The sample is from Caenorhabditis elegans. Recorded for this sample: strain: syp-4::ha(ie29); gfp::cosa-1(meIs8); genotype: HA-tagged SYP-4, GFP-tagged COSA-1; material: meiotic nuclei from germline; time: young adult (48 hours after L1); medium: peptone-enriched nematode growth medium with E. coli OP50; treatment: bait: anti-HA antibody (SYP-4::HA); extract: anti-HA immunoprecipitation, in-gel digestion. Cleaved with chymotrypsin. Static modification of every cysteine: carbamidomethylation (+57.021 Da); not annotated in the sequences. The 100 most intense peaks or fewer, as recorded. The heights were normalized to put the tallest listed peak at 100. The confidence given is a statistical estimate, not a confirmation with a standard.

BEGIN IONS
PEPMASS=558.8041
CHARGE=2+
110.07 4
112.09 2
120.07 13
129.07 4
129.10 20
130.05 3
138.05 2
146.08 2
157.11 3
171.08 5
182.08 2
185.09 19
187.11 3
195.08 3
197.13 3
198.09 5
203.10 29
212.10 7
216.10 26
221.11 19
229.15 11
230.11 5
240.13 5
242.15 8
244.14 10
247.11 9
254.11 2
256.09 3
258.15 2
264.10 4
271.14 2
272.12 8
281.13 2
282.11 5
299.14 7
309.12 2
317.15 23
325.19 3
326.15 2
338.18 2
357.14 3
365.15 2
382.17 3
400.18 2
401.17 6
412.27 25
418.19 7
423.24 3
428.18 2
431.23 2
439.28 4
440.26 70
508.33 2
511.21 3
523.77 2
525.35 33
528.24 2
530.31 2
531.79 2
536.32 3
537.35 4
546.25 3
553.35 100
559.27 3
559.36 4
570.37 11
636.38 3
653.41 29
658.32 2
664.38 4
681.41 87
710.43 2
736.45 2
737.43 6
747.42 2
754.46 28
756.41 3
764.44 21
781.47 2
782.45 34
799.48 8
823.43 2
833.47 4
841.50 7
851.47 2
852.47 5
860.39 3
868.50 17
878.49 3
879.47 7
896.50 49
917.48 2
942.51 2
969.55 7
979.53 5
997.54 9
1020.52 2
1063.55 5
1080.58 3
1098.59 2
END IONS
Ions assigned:
112.09 imm. R-NH3
120.07 y1
185.09 int(SP)
197.13 int(PV)
198.09 int(TN-H2O)
203.10 y2-H2O
212.10 int(QT-H2O)
216.10 int(TN)
221.11 y2
230.11 int(QT)
242.15 int(LQ)
244.14 b2
317.15 y3-H2O
412.27 a4
418.19 y4-H2O
423.24 b4-NH3
440.26 b4
525.35 a5
536.32 b5-NH3
546.25 y5-H2O
553.35 b5
653.41 a6
664.38 b6-NH3
681.41 b6
754.46 a7
764.44 b7-H2O
782.45 b7
868.50 a8
878.49 b8-H2O
879.47 b8-NH3
896.50 b8
969.55 a9
979.53 b9-H2O
997.54 b9
Proposed sequence: RSPVLQTNTT
Conf.: 0.99
Formula: C46H81N15O17
Calculated mass: 1115.5935 Da
Intensity explained: 74%
Bond coverage: 7 of 9
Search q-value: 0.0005
From protein: Isocitrate dehydrogenase [NAD] subunit, mitochondrial (idhg-1, Q20049)
Species: Caenorhabditis elegans